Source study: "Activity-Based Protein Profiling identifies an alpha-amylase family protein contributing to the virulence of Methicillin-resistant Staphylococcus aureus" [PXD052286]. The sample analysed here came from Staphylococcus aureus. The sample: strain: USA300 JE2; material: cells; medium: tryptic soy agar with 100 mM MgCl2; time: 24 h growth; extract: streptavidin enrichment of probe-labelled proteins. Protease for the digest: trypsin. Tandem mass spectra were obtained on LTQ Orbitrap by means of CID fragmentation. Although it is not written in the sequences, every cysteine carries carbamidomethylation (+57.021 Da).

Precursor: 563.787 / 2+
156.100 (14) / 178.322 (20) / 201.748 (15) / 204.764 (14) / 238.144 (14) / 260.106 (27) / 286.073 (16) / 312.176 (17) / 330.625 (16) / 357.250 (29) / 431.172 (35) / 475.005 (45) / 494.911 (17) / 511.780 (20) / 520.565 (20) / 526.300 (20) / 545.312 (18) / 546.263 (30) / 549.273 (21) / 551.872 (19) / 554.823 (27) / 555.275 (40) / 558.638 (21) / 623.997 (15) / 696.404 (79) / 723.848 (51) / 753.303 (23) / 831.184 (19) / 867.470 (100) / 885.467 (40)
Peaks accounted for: 260.11 = b2, 357.25 = y3, 431.17 = b4, 555.28 = p-NH3(2+), 696.40 = y6, 753.30 = b7-NH3, 867.47 = y8
Ranking:
1. MQGNPNQPIK (prob. 0.90)
PTMs: none; Explained intensity: 40%; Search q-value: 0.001; Observed mass: 1125.559 Da